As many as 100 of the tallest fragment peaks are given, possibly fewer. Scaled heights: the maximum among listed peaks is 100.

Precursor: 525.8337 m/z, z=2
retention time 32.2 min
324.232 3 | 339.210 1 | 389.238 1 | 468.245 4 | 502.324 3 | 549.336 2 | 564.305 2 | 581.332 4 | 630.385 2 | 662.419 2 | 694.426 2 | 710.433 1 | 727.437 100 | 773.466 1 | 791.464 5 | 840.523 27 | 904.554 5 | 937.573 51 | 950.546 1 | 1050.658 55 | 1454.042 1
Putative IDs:
1. LPLPQIELK (high)
Modifications: none | Chemical formula: C50H87N11O13 | Calculated monoisotopic mass: 1049.6485 Da | Share of listed intensity explained: 97% | Cleavages seen: 8 of 8 | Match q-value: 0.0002
Fragment assignments: 389.238 [y3] | 502.324 [y4] | 630.385 [y5] | 727.437 [y6] | 840.523 [y7] | 937.573 [y8] | 324.232 [b3] | 549.336 [b5] | 662.419 [b6] | 791.464 [b7] | 904.554 [b8] | 773.466 [b7-H2O] | 1050.658 [parent] | 468.245 [PQIE internal] | 581.332 [PQIEL internal]

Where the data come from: The sample is from Phytophthora nicotianae. Experimental condition: material: zoospore flagella membrane fraction; time: zoospore stage; medium: V8 liquid medium, then 2% water agar for 7 days, zoospores released in water; extract: membrane-enriched (Mem-PER), SDS-PAGE gel band in-gel tryptic digest. The proteins underwent trypsin digestion. The peptides were measured on timsTOF Pro.